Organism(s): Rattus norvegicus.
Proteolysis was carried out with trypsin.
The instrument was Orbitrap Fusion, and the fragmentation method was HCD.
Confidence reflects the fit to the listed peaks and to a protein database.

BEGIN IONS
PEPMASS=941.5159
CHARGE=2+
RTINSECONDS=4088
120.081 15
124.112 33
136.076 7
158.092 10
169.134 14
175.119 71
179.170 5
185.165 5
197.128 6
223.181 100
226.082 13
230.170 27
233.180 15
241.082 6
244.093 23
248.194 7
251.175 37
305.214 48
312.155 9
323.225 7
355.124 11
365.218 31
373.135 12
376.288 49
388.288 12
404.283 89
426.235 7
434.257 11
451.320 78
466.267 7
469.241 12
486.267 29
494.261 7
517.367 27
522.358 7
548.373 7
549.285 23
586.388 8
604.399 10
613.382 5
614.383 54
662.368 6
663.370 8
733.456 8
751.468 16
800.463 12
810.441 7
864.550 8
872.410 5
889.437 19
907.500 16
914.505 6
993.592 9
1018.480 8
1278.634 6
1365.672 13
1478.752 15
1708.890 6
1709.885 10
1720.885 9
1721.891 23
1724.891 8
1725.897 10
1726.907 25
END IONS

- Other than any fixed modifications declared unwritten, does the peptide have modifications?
  Yes, it carries a TMTpro tag on the N-terminus.

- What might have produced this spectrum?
  [+304.2071]-VISFIENTSTPVDR
Certainty: 99%

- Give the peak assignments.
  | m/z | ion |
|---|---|
| 120.08 | immonium F |
| 158.09 | y1-NH3 |
| 175.12 | y1 |
| 305.21 | intact tag |
| 312.16 | int(PVD) |
| 376.29 | a1 |
| 404.28 | b1 |
| 469.24 | y4-NH3 |
| 486.27 | y4 |
| 517.37 | b2 |
| 586.39 | b3-H2O |
| 604.40 | b3 |
| 733.46 | b4-H2O |
| 751.47 | b4 |
| 864.55 | b5 |
| 872.41 | y8-NH3 |
| 889.44 | y8 |
| 993.59 | b6 |
| 1018.48 | y9 |
| 1278.63 | y11 |
| 1365.67 | y12 |
| 1478.75 | y13 |

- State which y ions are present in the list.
  y1, y4, y8, y9, y11, y12 and y13.

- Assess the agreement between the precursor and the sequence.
  The m/z calculates to 941.5157, so the error is +0.2 ppm.

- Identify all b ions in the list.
  b1, b2, b3, b4, b5 and b6.

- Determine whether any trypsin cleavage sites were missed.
  No missed sites.